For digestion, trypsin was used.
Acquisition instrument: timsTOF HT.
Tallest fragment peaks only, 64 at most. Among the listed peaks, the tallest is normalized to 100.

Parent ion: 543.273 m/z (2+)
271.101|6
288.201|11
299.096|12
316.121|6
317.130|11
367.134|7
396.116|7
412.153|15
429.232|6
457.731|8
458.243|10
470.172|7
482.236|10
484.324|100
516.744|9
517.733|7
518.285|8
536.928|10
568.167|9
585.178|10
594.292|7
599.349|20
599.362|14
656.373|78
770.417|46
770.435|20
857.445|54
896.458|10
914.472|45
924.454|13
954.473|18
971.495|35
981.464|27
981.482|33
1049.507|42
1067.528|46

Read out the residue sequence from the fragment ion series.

Given a precursor m/z of 543.273 and a charge of 2+, the neutral mass equals 1084.531 Da.

y series, read from the C-terminus, beginning at water plus a proton (19.018):
y2 288.201: +269.183 = a gap (could be L/I + R, in either order)
y4 484.324: +196.123 = a gap (could be P + V, in either order)
y5 599.349: +115.025 = D
y6 656.373: +57.024 = G
y7 770.417: +114.044 = N
y8 857.445: +87.028 = S
y9 914.472: +57.027 = G
y10 971.495: +57.023 = G
Intact peptide (MH+) less the final y ion: 114.04 = N

These steps get as far as NGGSNGD[196.123][269.183], leaving the gaps open.

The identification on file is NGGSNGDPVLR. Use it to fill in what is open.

- PV: calculated 196.121, observed 196.123
- LR: calculated 269.185, observed 269.183
The whole peptide comes to 1084.526 Da, against 1084.531 measured.

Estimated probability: 99%
Ions assigned: 288.20 is y2 | 484.32 is y4 | 599.35 is y5 | 656.37 is y6 | 770.42 is y7 | 857.45 is y8 | 429.23 is y8²⁺ | 914.47 is y9 | 457.73 is y9²⁺ | 971.50 is y10 | 316.12 is b4 | 896.46 is y9-H2O | 954.47 is y10-NH3 | 299.10 is b4-NH3 | 412.15 is b5-H2O | 470.17 is b6-NH3